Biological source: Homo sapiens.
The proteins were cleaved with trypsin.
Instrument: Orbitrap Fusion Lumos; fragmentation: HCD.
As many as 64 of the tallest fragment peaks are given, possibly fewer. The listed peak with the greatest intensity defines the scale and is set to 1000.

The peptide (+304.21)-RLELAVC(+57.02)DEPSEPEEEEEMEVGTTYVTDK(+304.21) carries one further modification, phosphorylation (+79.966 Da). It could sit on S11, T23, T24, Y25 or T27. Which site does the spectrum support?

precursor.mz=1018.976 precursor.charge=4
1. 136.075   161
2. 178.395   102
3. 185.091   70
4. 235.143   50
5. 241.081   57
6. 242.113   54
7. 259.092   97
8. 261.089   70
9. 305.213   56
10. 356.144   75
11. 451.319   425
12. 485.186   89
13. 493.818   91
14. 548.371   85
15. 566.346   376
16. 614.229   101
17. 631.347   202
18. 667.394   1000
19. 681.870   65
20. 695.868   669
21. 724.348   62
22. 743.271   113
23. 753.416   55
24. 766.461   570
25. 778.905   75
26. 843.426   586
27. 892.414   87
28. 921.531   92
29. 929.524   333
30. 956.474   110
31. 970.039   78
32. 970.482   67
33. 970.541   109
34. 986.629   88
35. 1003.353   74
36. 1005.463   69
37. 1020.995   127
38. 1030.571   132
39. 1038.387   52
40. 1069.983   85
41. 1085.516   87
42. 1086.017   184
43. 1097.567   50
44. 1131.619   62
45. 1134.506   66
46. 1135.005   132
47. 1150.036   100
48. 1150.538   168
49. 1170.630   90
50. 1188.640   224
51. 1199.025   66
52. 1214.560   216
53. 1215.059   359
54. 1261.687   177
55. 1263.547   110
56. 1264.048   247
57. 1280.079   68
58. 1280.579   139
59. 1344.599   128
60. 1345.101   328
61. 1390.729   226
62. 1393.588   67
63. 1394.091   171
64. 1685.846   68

The modified site is S11, giving (+304.21)-RLELAVC(+57.02)DEPS(+79.97)EPEEEEEMEVGTTYVTDK(+304.21). The site that agrees with b12(2+) at 892.414, y8 at 1188.640 and b18(2+) at 1263.547 is S11 and not T23. With the modification on S11 there is a fit to y6 at 1030.571, y8 at 1188.640 and b18(2+) at 1263.547; with it on T24 there is not. Take y5 at 929.524, y6 at 1030.571 and y8 at 1188.640: this evidence fits S11 and not Y25.

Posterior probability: 99%
Ions assigned:
ion	m/z
y1	451.319
y2	566.346
y3	667.394
y4	766.461
y5	929.524
y6	1030.571
y7	1131.619
y8	1188.640
b6	986.629
b6(2+)	493.818
b8	1261.687
b8(2+)	631.347
b9	1390.729
b9(2+)	695.868
b12(2+)	892.414
b14(2+)	1005.463
b15(2+)	1069.983
b16(2+)	1134.506
b17(2+)	1199.025
b18(2+)	1263.547
b20(2+)	1393.588
y8-H2O	1170.630
b11-H3PO4(2+)	778.905
b12-H3PO4	1685.846
b12-H3PO4(2+)	843.426
b14-H3PO4(2+)	956.474
b15-H3PO4(2+)	1020.995
b16-H3PO4(2+)	1085.516
b17-H3PO4(2+)	1150.036
b18-H3PO4(2+)	1214.560
b19-H3PO4(2+)	1280.079
b20-H3PO4(2+)	1344.599
int EE-H2O	241.081
int EE	259.092
int EM	261.089
int EPE	356.144
int EPEE	485.186
int PEEEE	614.229
int PEEEEE	743.271
immonium Y	136.075
tag ion	305.213
b16-H3PO4(2+) iso1	1086.017
b16(2+) iso1	1135.005
b17-H3PO4(2+) iso1	1150.538
b18-H3PO4(2+) iso1	1215.059
b18(2+) iso1	1264.048
b19-H3PO4(2+) iso1	1280.579
b20-H3PO4(2+) iso1	1345.101
b20(2+) iso1	1394.091